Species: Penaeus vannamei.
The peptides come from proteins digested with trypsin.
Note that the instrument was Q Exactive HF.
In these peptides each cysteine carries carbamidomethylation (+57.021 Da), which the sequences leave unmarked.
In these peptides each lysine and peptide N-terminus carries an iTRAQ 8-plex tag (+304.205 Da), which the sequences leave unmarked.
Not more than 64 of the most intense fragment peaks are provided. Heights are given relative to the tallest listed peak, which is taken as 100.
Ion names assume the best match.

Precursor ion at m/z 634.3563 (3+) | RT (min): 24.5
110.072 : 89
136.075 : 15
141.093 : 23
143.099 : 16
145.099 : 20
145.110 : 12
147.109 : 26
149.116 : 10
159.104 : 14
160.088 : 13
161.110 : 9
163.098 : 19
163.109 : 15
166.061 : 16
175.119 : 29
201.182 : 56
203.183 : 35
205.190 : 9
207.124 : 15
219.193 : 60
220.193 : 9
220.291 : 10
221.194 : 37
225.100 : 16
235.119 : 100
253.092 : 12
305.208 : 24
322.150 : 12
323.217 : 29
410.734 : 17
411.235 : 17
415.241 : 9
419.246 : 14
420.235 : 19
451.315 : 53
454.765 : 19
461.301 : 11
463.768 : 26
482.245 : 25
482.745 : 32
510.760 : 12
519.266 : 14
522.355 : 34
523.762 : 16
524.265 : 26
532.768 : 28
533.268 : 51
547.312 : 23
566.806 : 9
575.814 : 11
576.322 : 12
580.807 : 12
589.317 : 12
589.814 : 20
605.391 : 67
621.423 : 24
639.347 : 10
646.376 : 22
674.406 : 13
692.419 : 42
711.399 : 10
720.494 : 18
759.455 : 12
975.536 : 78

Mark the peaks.
y1 at 451.32, y3 at 605.39, y4 at 692.42, y5(2+) at 415.24, y6(2+) at 463.77, b1 at 419.25, b2 at 547.31, b3 at 646.38, b4 at 759.46, b6 at 975.54, y4-H2O at 674.41, y6-H2O(2+) at 454.77, int. PHS at 322.15, imm H at 110.07

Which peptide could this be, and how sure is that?
NQVLTDPHSPGK
Assignment confidence: 99%

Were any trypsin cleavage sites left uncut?
None were missed.